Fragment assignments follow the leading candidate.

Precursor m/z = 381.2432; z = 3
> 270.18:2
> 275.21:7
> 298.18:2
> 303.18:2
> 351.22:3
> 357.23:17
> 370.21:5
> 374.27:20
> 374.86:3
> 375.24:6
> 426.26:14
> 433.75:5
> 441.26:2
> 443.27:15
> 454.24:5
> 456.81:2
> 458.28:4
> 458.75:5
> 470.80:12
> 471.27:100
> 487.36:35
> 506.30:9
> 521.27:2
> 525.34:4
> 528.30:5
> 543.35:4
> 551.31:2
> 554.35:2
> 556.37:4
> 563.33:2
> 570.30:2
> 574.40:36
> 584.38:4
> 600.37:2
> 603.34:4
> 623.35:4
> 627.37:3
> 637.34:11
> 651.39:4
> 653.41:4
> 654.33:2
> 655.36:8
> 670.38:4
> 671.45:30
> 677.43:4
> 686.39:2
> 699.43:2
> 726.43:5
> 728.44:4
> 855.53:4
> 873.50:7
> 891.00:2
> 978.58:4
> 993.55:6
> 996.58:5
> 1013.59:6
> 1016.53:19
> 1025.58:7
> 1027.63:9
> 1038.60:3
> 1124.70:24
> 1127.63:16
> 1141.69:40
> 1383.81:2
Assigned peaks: y2 +KK (275.21); y4 +LV (487.36); y5 +S (574.40); y6 +P (671.45); b3 +RLS (357.23); b4 +N (471.27); b6 +PS (655.36); b4-NH3 (454.24); b6-H2O (637.34); b9-NH3 (978.58); a4 (443.27); a6 (627.37); precursor-H2O+++ (375.24); precursor (1141.69); internal PSL (298.18); internal PSLVK (525.34)
Proposed peptides:
* RLSNPSLVKK: near certain
Modified residues: none
Formula: C50H92N16O14
Monoisotopic mass: 1140.6979 Da
Precursor mass error: +8.6 ppm
Bonds covered: 5 of 9
Source protein: Bromodomain adjacent to zinc finger domain protein 1A (BAZ1A, Q9NRL2)
Residues the ladder does not order: R1-S3, L7-V8

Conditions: Derived from Homo sapiens. Experimental condition: material: pancreatic islets; clinical group: non-diabetic donor; treatment: none (untreated); extract: HLA class I-bound peptides (W6/32 immunoprecipitation). Protease digestion: not performed. Tandem mass spectra were obtained on timsTOF SCP.